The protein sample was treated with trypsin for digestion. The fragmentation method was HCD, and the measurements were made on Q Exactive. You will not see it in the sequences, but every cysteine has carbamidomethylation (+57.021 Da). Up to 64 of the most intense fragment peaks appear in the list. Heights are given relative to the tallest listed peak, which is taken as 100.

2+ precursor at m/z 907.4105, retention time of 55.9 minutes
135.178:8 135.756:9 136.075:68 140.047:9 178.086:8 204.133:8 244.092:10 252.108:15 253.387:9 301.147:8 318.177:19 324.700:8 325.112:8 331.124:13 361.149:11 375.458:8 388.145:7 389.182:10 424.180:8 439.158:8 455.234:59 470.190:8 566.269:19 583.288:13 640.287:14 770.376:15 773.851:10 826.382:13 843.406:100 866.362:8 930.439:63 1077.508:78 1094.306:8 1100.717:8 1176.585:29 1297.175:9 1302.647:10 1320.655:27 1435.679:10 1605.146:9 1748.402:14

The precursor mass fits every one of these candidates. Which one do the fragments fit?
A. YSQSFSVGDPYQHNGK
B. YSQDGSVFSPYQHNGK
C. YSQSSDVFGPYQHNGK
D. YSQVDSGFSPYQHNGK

It's B: YSQDGSVFSPYQHNGK.

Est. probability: 0.99
Labelled peaks:
204.13: y2
318.18: y3
455.23: y4
583.29: y5
843.41: y7
930.44: y8
1077.51: y9
1176.59: y10
1320.66: y12
1435.68: y13
301.15: y3-NH3
566.27: y5-NH3
826.38: y7-NH3
1302.65: y12-H2O
773.85: y14-NH3²⁺
361.15: b3-H2O
866.36: b8-H2O
244.09: internal QD
252.11: internal HN
331.12: internal SQD
388.15: internal SQDG
389.18: internal PYQ
136.08: immonium Y